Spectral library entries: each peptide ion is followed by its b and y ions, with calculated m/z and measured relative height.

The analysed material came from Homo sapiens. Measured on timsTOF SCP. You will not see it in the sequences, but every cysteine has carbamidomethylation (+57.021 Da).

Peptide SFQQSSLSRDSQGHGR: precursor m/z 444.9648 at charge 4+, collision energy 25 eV
[643.81, 100] [y(12)^2]
[426.22, 80] [y(4)]
[707.84, 60] [y(13)^2]
[600.30, 57] [y(11)^2]
[456.72, 52] [y(8)^2]
[554.28, 42] [y(5)]
[641.31, 39] [y(6)]
[369.20, 38] [y(3)]
[500.24, 36] [y(9)^2]
[363.17, 34] [b(3)]
[556.78, 34] [y(10)^2]
[491.22, 32] [b(4)]
[756.34, 15] [y(7)]

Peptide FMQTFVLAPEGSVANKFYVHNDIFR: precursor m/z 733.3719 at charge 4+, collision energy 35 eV
[855.44, 100] [y(14)^2]
[655.29, 85] [b(5)]
[550.30, 84] [y(4)]
[801.40, 84] [y(6)]
[532.27, 74] [y(8)^2]
[883.95, 73] [y(15)^2]
[726.87, 68] [y(11)^2]
[508.22, 65] [b(4)]
[1138.59, 65] [y(20)^2]
[997.00, 64] [y(17)^2]
[900.47, 62] [y(7)]
[754.36, 59] [b(6)]
[322.19, 49] [y(2)]
[867.44, 49] [b(7)]
[435.27, 48] [y(3)]
[762.39, 43] [y(12)^2]
[279.12, 41] [b(2)]
[664.34, 41] [y(5)]
[1063.53, 36] [y(8)]
[1032.52, 33] [y(18)^2]
[669.85, 31] [y(10)^2]
[1164.58, 31] [b(10)]
[407.17, 11] [b(3)]

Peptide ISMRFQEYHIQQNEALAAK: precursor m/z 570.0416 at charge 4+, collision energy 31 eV
[402.27, 100] [y(4)]
[289.19, 97] [y(3)]
[693.36, 89] [y(12)^2]
[473.31, 77] [y(5)]
[596.78, 74] [b(9)^2]
[717.35, 73] [b(11)^2]
[1192.56, 70] [b(9)]
[892.43, 67] [b(7)]
[602.35, 66] [y(6)]
[716.39, 54] [y(7)]
[528.25, 46] [b(8)^2]
[838.40, 46] [b(13)^2]
[972.51, 36] [y(9)]
[218.15, 33] [y(2)]
[844.45, 17] [y(8)]
[543.30, 16] [y(10)^2]

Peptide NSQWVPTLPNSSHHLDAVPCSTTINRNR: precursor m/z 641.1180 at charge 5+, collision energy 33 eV
[694.86, 100] [y(12)^2]
[516.22, 75] [b(4)]
[752.37, 69] [y(13)^2]
[989.49, 52] [y(17)^2]
[481.26, 50] [y(8)^2]
[330.14, 45] [b(3)]
[561.28, 41] [y(9)^2]
[926.47, 38] [b(8)]
[615.29, 36] [b(5)]
[659.34, 31] [y(11)^2]
[877.44, 30] [y(15)^2]
[437.75, 22] [y(7)^2]
[672.39, 17] [y(5)]
[773.44, 17] [y(6)]
[793.38, 17] [b(14)^2]
[609.80, 16] [y(10)^2]
[808.91, 16] [y(14)^2]
[813.39, 15] [b(7)]

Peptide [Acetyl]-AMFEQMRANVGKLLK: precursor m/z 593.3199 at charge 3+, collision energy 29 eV
[260.20, 100] [y(2)]
[832.95, 85] [y(14)^2]
[629.38, 82] [y(11)^2]
[392.16, 81] [b(3)]
[693.90, 76] [y(12)^2]
[657.47, 72] [y(6)]
[558.40, 71] [y(5)]
[373.28, 60] [y(3)]
[501.38, 56] [y(4)]
[771.51, 50] [y(7)]
[759.88, 49] [b(13)^2]
[767.43, 29] [y(13)^2]

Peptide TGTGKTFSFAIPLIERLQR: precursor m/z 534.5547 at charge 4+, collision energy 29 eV
[512.82, 100] [y(8)^2]
[927.46, 26] [b(9)]
[569.36, 23] [y(9)^2]
[416.26, 22] [y(3)]
[604.88, 21] [y(10)^2]
[464.23, 19] [b(9)^2]
[572.36, 18] [y(4)]
[721.93, 17] [y(12)^2]
[546.29, 17] [b(6)]
[678.41, 16] [y(11)^2]
[780.39, 13] [b(8)]
[1024.63, 13] [y(8)]
[260.12, 12] [b(3)]
[390.70, 11] [b(8)^2]
[464.29, 10] [y(7)^2]
[303.18, 10] [y(2)]
[845.99, 8] [y(14)^2]
[998.49, 6] [b(10)]

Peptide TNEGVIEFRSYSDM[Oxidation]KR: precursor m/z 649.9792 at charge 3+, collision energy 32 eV
[724.35, 100] [y(11)^2]
[667.81, 66] [y(10)^2]
[802.40, 51] [y(13)^2]
[603.29, 48] [y(9)^2]
[402.16, 34] [b(4)]
[692.33, 27] [b(12)^2]
[303.21, 25] [y(2)]
[773.89, 25] [y(12)^2]
[283.14, 24] [y(4)^2]
[815.37, 24] [y(6)]
[529.76, 24] [y(8)^2]
[216.10, 22] [b(2)]
[866.92, 21] [y(14)^2]
[345.14, 21] [b(3)]
[450.25, 17] [y(3)]
[501.23, 15] [b(5)]
[902.40, 14] [y(7)]
[652.31, 8] [y(5)]
[614.31, 8] [b(6)]
[923.94, 8] [y(15)^2]

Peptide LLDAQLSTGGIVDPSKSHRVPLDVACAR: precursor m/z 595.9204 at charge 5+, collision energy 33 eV
[846.95, 100] [y(15)^2]
[451.23, 98] [y(8)^2]
[647.35, 84] [y(11)^2]
[246.16, 81] [y(2)]
[413.24, 73] [b(4)]
[901.46, 68] [y(8)]
[500.77, 67] [y(9)^2]
[342.20, 61] [b(3)]
[954.00, 60] [y(17)^2]
[1000.52, 60] [y(9)]
[754.91, 59] [y(13)^2]
[406.19, 57] [y(3)]
[654.38, 57] [b(6)]
[576.29, 48] [y(5)]
[541.30, 44] [b(5)]
[798.43, 44] [y(14)^2]
[741.41, 39] [b(7)]
[477.22, 32] [y(4)]
[691.32, 23] [y(6)]
[690.86, 22] [y(12)^2]
[904.47, 22] [y(16)^2]

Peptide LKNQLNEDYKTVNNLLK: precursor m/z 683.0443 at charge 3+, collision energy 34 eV
[782.42, 100] [y(13)^2]
[242.19, 82] [b(2)]
[478.25, 68] [b(8)^2]
[837.93, 64] [b(14)^2]
[894.47, 63] [b(15)^2]
[723.88, 56] [b(12)^2]
[846.45, 51] [y(14)^2]
[546.82, 48] [y(9)^2]
[903.47, 48] [y(15)^2]
[668.86, 47] [y(11)^2]
[465.29, 47] [y(8)^2]
[780.90, 45] [b(13)^2]
[623.82, 43] [b(10)^2]
[711.41, 41] [b(6)]
[260.20, 40] [y(2)]
[700.44, 40] [y(6)]
[725.88, 40] [y(12)^2]
[601.37, 37] [y(5)]
[604.34, 36] [y(10)^2]
[356.23, 34] [b(3)]
[801.48, 31] [y(7)]
[487.32, 29] [y(4)]
[955.48, 28] [b(8)]
[840.46, 25] [b(7)]
[929.58, 23] [y(8)]
[484.29, 21] [b(4)]
[1092.64, 18] [y(9)]
[597.37, 15] [b(5)]
[951.01, 13] [b(16)^2]

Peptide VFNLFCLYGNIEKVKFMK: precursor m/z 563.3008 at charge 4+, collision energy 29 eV
[597.34, 100] [y(10)^2]
[511.81, 80] [y(8)^2]
[361.19, 50] [b(3)]
[278.15, 47] [y(2)]
[678.87, 43] [y(11)^2]
[621.34, 42] [b(5)]
[780.48, 41] [y(6)]
[888.96, 41] [y(14)^2]
[277.16, 39] [y(4)^2]
[1193.67, 38] [y(10)]
[735.41, 32] [y(12)^2]
[474.27, 27] [b(4)]
[652.39, 17] [y(5)]
[553.32, 16] [y(4)]

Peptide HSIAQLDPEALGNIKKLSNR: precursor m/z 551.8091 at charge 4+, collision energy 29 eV
[537.28, 100] [b(5)]
[409.22, 82] [b(4)]
[607.37, 47] [y(11)^2]
[834.48, 43] [y(15)^2]
[376.19, 42] [y(3)]
[720.42, 41] [y(13)^2]
[777.93, 41] [y(14)^2]
[515.31, 37] [y(9)^2]
[745.47, 36] [y(6)]
[269.14, 33] [b(5)^2]
[765.39, 31] [b(7)]
[489.28, 27] [y(4)]
[671.89, 25] [y(12)^2]
[571.85, 24] [y(10)^2]
[617.37, 20] [y(5)]
[858.55, 17] [y(7)]
[730.38, 14] [b(14)^2]
[650.36, 11] [b(6)]
[1029.62, 10] [y(9)]
[338.18, 9] [b(3)]